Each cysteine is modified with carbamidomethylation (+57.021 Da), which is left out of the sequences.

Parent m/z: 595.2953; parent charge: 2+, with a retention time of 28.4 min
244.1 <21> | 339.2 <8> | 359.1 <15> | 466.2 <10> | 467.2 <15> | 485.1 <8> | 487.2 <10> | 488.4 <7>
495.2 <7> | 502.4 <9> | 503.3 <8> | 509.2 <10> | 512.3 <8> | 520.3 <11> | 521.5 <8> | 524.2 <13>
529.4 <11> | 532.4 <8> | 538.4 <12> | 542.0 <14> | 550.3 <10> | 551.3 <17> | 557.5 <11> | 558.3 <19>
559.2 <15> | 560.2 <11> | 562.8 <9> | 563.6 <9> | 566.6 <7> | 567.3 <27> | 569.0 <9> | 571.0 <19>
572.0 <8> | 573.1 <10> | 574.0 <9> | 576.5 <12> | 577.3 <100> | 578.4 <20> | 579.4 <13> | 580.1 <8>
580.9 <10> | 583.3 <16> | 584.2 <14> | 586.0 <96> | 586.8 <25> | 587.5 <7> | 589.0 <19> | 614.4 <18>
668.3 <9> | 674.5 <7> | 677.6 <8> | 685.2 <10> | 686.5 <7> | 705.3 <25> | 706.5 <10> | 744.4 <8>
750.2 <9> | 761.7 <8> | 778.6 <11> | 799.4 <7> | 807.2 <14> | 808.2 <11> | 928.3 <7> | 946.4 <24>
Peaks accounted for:
  244.1 y2 +PK
  359.1 y3 +D
  487.2 y4 +Q
  558.3 y5 +A
  705.3 y6 +F
  502.4 y9++ +LGQ
  485.1 b5
  946.4 b9
  339.2 b4-H2O
  467.2 b5-H2O
  685.2 b7-H2O
  928.3 b9-H2O
  586.0 p-H2O++
  706.5 y6 iso1
Peptide matches:
- EGLGQFAQDPK (confidence 99%)
Modifications: none; Chemical formula: C52H80N14O18; Calculated monoisotopic mass: 1188.5775 Da; Intensity explained: 30%; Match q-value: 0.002; Peptide ends: one end was not made by the enzyme; Residues the ladder does not order: E1-G2, L3-Q5, P10-K11

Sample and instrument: MS2 spectra: CID, acquired on Orbitrap Fusion ETD. Fragments were measured at unit resolution, so match them within 0.5 m/z. Material: synthetic peptides.